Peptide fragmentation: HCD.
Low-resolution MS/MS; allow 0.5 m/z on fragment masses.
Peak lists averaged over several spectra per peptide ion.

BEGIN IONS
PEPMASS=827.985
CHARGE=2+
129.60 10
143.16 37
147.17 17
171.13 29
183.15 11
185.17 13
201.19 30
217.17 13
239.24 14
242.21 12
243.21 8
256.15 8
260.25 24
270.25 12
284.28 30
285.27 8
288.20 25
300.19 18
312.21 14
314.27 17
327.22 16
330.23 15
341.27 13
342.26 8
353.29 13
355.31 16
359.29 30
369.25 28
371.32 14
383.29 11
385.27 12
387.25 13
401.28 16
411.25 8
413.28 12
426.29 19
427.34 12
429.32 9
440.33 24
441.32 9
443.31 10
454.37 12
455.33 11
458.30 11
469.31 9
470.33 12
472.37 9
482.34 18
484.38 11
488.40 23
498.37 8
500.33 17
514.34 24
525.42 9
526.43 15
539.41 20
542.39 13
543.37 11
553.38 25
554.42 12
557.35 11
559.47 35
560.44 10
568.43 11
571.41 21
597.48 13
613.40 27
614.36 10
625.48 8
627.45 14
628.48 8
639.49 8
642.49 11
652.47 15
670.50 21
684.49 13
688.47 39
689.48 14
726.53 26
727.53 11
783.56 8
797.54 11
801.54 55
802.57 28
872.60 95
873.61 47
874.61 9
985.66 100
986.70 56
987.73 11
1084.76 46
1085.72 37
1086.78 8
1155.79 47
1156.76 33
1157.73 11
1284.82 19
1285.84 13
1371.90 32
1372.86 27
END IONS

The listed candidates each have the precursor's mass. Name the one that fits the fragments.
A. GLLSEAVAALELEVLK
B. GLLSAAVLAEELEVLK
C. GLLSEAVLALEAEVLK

Choose C, GLLSEAVLALEAEVLK. Matching the b and y ions to the spectrum gives 17 for A, 11 for B and 22 for C.

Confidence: very strong, 99%
Peak identities: 143.16 a2, 147.17 y1, 171.13 b2, 256.15 a3, 260.25 y2, 284.28 b3, 353.29 b4-H2O, 359.29 y3, 371.32 b4, 470.33 y4-H2O, 472.37 a5, 482.34 b5-H2O, 488.40 y4, 500.33 b5, 542.39 y5-NH3, 553.38 b6-H2O, 554.42 b6-H2O+i, 559.47 y5, 560.44 y5+i, 571.41 b6, 642.49 a7, 652.47 b7-H2O, 670.50 b7, 688.47 y6, 689.48 y6+i, 801.54 y7, 802.57 y7+i, 872.60 y8, 873.61 y8+i, 985.66 y9, 986.70 y9+i, 1084.76 y10, 1085.72 y10+i, 1155.79 y11, 1156.76 y11+i, 1284.82 y12, 1285.84 y12+i, 1371.90 y13, 1372.86 y13+i